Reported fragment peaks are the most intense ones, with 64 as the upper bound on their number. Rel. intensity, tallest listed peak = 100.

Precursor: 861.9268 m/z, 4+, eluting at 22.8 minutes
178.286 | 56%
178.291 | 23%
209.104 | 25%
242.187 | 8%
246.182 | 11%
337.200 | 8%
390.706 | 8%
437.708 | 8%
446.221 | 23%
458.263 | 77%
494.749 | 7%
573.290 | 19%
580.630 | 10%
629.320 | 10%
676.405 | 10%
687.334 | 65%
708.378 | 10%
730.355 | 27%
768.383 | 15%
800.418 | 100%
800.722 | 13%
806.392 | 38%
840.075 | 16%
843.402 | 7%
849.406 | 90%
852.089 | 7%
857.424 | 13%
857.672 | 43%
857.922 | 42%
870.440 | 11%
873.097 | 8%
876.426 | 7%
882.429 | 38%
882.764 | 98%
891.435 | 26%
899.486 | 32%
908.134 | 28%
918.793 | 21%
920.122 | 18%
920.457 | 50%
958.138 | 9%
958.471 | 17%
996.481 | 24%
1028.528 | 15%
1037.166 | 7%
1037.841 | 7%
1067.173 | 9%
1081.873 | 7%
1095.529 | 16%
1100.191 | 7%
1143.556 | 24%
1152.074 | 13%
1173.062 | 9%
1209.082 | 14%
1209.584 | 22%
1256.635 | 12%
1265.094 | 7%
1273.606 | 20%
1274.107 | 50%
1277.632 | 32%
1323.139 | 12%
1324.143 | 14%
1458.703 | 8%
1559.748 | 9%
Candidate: HAKPEEQAPIYSHIHFTSDLDEVLNDPDVK (prob. 0.99)
PTMs: none; Formula: C153H230N40O51; Monoisotopic mass: 3443.6634 Da; Cleavages seen: 16 of 29; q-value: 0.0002; Organism: Escherichia coli
Fragment ions:
- 209.104: b2
- 246.182: y2
- 337.200: b3
- 437.708: b8-NH3^2
- 446.221: b8^2
- 458.263: y4
- 494.749: b9^2
- 573.290: y5
- 629.320: b16^3
- 687.334: y6
- 730.355: b19^3
- 800.418: y7
- 806.392: b21^3
- 849.406: b22^3
- 852.089: y22^3
- 857.424: precursor-H2O^4
- 857.672: precursor-NH3^4
- 857.922: precursor-NH3^4+i
- 882.429: b23^3
- 882.764: b23^3+i
- 891.435: b8
- 899.486: y8
- 920.122: b24^3
- 920.457: b24^3+i
- 958.138: b25^3
- 958.471: b25^3+i
- 996.481: b26^3
- 1028.528: y9
- 1067.173: b28^3
- 1100.191: b29^3
- 1143.556: y10
- 1209.082: b21^2
- 1209.584: b21^2+i
- 1256.635: y11
- 1265.094: b22-NH3^2
- 1273.606: b22^2
- 1274.107: b22^2+i
- 1277.632: y22^2
- 1323.139: b23^2
- 1458.703: y13
- 1559.748: y14

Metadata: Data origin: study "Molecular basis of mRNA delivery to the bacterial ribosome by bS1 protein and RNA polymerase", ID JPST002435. Origin (species): Escherichia coli. Whole-cell cross-linking of E. coli, RpoB pull-down, digestion, peptide size-exclusion chromatography fractionation; LC-MS/MS on Orbitrap Fusion Lumos. Experimental condition: fraction: peptide SEC fraction 6. The enzyme used for digestion was trypsin. Spectra were recorded on Orbitrap Fusion Lumos using HCD fragmentation.